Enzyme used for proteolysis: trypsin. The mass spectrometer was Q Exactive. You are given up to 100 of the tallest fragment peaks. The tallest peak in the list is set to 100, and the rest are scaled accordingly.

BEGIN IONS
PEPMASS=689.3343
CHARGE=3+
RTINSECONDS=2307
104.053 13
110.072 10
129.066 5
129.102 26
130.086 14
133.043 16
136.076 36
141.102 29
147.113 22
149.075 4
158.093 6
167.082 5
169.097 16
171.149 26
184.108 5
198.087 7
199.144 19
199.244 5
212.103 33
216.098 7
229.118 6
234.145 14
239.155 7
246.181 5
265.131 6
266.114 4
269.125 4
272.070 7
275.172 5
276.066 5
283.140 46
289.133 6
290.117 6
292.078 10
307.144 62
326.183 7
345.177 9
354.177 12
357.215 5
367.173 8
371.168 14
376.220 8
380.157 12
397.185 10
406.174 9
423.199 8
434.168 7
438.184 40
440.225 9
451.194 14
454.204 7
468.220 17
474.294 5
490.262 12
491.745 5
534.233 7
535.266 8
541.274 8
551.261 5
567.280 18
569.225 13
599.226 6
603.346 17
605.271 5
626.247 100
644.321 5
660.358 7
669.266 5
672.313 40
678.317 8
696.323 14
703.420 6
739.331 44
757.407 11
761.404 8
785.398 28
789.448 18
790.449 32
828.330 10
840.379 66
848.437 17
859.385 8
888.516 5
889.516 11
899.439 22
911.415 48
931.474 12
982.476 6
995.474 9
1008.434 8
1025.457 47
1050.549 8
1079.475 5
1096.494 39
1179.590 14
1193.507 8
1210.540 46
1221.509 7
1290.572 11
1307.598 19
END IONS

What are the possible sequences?
- ARPDTMINTAM[Oxidation]STGEVEVK, 99%

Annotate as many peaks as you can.
imm M (104.053); y(1)-H2O+ (129.102); y(1)-NH3+ (130.086); y(1)+ (147.113); b(4)-NH3++ (212.103); y(2)+ (246.181); y(3)-H2O+ (357.215); b(4)-NH3+ (423.199); internal NTAM[Oxidation] (434.168); b(4)+ (440.225); y(4)+ (474.294); b(9)-H2O++ (491.745); b(5)+ (541.274); a(6)+ (644.321); y(6)+ (660.358); b(6)+ (672.313); a(7)+ (757.407); y(7)+ (761.404); b(7)+ (785.398); y(8)+ (848.437); b(8)+ (899.439); y(17)-NH3++ (911.415); y(9)-CH4SO+ (931.474); b(9)-H2O+ (982.476); y(9)+ (995.474)
Probable second peptide in the scan: APNANATIGMMC[Carbamidomethyl]K (2+), giving b(2)+ (169.097); b(3)+ (283.140); y(2)+ (307.144); b(4)+ (354.177); y(3)+ (438.184); b(5)+ (468.220); y(4)+ (569.225); y(5)+ (626.247); y(6)+ (739.331); y(7)+ (840.379); y(9)+ (1025.457); y(10)+ (1096.494); y(11)+ (1210.540); y(12)+ (1307.598)